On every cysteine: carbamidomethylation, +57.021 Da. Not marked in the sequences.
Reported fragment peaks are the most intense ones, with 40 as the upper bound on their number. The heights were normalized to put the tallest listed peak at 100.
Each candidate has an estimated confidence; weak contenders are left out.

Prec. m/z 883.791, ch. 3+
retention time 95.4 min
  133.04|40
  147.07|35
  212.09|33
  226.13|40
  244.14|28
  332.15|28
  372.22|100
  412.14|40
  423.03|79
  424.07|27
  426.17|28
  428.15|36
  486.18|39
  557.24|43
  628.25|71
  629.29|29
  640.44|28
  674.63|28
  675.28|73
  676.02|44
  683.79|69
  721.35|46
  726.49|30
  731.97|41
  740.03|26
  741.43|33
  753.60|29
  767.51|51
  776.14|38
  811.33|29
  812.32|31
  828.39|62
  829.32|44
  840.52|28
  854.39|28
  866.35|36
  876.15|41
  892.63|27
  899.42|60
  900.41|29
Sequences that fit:
- NPDVQQALRQESLAAEASIAANPQK (confidence 99%)
Formula: C111H185N35O40 | Share of listed intensity explained: 50% | Source protein: steroid 11beta-monooxygenase (Cyp11b1, Q3TG86) | Organism: Mus musculus | Order not fixed by the main ion series: N1-P2, D3-V4, Q5-L8, R9-E11, L13-A14, A15-E16, P23-Q24
Fragment assignments: 147.07 y(1), 212.09 b(2), 372.22 y(3), 426.17 b(4), 486.18 y(4), 557.24 y(5), 628.25 y(6), 629.29 y(6) iso1, 640.44 b(11)²⁺, 683.79 b(12)²⁺, 741.43 y(7), 776.14 b(14)²⁺, 811.33 b(15)²⁺ or y(8)-NH3, 828.39 y(8), 866.35 b(8), 876.15 b(16)²⁺, 892.63 y(17)²⁺, 899.42 y(9), 900.41 y(9) iso1

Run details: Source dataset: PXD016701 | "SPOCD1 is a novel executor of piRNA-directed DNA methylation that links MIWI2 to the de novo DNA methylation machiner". The sample originates from Mus musculus. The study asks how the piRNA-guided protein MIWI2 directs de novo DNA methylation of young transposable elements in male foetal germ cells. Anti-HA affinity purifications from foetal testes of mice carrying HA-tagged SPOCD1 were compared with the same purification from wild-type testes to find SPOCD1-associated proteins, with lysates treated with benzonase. Sample details: material: foetal testis; time: embryonic day 16.5; genotype: Spocd1 HA-tagged (Spocd1HA/+); treatment: benzonase; extract: anti-HA immunoprecipitation. Proteins were subjected to digestion with trypsin. Data were collected with HCD fragmentation on Orbitrap Fusion Lumos. The fragment scans are low resolution (about ±0.5 m/z).